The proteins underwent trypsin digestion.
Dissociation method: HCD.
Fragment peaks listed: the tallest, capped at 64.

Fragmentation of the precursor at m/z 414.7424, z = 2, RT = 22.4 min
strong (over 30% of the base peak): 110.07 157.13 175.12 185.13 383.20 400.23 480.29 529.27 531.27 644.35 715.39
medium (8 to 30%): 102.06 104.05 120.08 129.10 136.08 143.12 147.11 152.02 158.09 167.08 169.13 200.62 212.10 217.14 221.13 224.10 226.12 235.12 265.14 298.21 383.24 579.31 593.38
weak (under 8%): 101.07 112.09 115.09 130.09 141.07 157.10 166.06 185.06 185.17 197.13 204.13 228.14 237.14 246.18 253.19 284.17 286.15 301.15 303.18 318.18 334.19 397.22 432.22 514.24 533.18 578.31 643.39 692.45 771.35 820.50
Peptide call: LALMPQR
Probability correct: 99%
Modified residues: none | Precursor error: +1.8 ppm | Bonds covered: 6 of 6 | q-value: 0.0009 | Measured neutral mass: 827.470 Da
Fragment assignments: 101.07: imm Q | 104.05: imm M | 112.09: imm R-NH3 | 157.13: a2+ | 158.09: y1-NH3+ | 175.12: y1+ | 185.13: b2+ | 226.12: internal PQ | 286.15: y2-NH3+ | 298.21: b3+ | 303.18: y2+ | 383.20: y3-NH3+ | 400.23: y3+ | 514.24: y4-NH3+ | 531.27: y4+ | 644.35: y5+ | 715.39: y6+